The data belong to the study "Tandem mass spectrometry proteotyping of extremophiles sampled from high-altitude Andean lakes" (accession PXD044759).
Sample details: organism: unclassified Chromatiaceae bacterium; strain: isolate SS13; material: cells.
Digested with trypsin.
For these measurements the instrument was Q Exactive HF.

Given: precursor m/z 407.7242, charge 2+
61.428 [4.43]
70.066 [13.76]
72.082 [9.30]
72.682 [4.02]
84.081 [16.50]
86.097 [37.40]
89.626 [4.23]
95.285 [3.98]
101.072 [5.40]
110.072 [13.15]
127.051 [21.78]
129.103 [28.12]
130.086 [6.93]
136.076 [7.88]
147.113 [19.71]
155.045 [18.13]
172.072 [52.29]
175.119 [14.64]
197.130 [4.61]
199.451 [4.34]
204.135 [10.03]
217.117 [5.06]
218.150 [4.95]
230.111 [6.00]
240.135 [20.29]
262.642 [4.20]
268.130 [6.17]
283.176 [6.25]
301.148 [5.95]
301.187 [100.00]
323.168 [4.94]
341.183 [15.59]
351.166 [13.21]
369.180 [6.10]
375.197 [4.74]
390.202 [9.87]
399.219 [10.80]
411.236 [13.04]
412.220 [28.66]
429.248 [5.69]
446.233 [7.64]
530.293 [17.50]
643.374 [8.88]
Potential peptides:
1) GNLTQPGK (prob. 99%)
Chemical formula: C34H59N11O12 | Monoisotopic mass: 813.4345 Da | Precursor error: -0.8 ppm | Matched intensity: 67% | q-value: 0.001 | Neutral mass: 813.434 Da | Order taken from the database: G1-N2
Peaks accounted for:
61.428 [4.43] = n/a
70.066 [13.76] = P immonium
72.082 [9.30] = n/a
72.682 [4.02] = n/a
84.081 [16.50] = K-NH3 immonium
86.097 [37.40] = L/I immonium
89.626 [4.23] = n/a
95.285 [3.98] = n/a
101.072 [5.40] = Q immonium
110.072 [13.15] = n/a
127.051 [21.78] = n/a
129.103 [28.12] = y1-H2O
130.086 [6.93] = y1-NH3
136.076 [7.88] = n/a
147.113 [19.71] = y1
155.045 [18.13] = b2-NH3
172.072 [52.29] = b2
175.119 [14.64] = n/a
197.130 [4.61] = n/a
199.451 [4.34] = n/a
204.135 [10.03] = y2
217.117 [5.06] = n/a
218.150 [4.95] = n/a
230.111 [6.00] = TQ internal
240.135 [20.29] = n/a
262.642 [4.20] = n/a
268.130 [6.17] = b3-NH3
283.176 [6.25] = y3-H2O
301.148 [5.95] = n/a
301.187 [100.00] = y3
323.168 [4.94] = n/a
341.183 [15.59] = n/a
351.166 [13.21] = n/a
369.180 [6.10] = b4-NH3
375.197 [4.74] = n/a
390.202 [9.87] = n/a
399.219 [10.80] = n/a
411.236 [13.04] = y4-H2O
412.220 [28.66] = y4-NH3
429.248 [5.69] = y4
446.233 [7.64] = n/a
530.293 [17.50] = y5
643.374 [8.88] = y6